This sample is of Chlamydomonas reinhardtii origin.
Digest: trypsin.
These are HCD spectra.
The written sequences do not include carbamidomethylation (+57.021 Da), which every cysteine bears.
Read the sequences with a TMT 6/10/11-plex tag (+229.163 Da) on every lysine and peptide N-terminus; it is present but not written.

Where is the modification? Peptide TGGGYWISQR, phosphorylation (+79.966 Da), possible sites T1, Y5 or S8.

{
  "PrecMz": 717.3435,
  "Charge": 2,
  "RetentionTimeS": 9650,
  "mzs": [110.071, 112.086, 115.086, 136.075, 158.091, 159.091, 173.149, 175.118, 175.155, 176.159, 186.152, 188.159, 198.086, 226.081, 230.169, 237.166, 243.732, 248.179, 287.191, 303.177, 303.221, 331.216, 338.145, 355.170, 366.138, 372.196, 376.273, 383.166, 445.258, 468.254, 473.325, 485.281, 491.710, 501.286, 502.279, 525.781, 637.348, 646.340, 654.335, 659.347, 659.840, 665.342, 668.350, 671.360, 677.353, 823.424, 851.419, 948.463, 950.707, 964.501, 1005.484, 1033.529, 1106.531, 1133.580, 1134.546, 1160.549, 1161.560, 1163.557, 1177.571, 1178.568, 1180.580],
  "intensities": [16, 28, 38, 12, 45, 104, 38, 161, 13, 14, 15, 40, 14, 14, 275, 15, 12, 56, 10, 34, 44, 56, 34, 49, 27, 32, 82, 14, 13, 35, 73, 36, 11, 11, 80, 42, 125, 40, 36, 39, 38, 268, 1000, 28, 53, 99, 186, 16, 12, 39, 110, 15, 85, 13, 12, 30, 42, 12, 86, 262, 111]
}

Fits S8, not Y5: b(5) at 665.342, b(6) at 851.419 and b(7) at 964.501. A fit to b(4) at 502.279, b(5) at 665.342 and b(6) at 851.419 is obtained with S8 and not with T1. The site turns out to be S8: TGGGYWIS[Phospho]QR.

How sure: almost certain
Interpreted peaks:
y(1) +R 175.118
y(2) +Q 303.177
b(1) +T 331.216
b(3) +GG 445.258
b(4) +G 502.279
b(5) +Y 665.342
b(6) +W 851.419
b(7) +I 964.501
y(1)-NH3 158.091
y(3)-H3PO4 372.196
y(4)-H3PO4 485.281
y(5)-H3PO4 671.360
y(8)-H3PO4 948.463
y(9)-H3PO4 1005.484
b(8)-H3PO4 1033.529
a(1) 303.221
a(5) 637.348
a(6) 823.424
precursor-H3PO4^2+ 668.350
Imm-R-NH3 112.086
Imm-Y 136.075
Imm-W 159.091
cleaved tag 230.169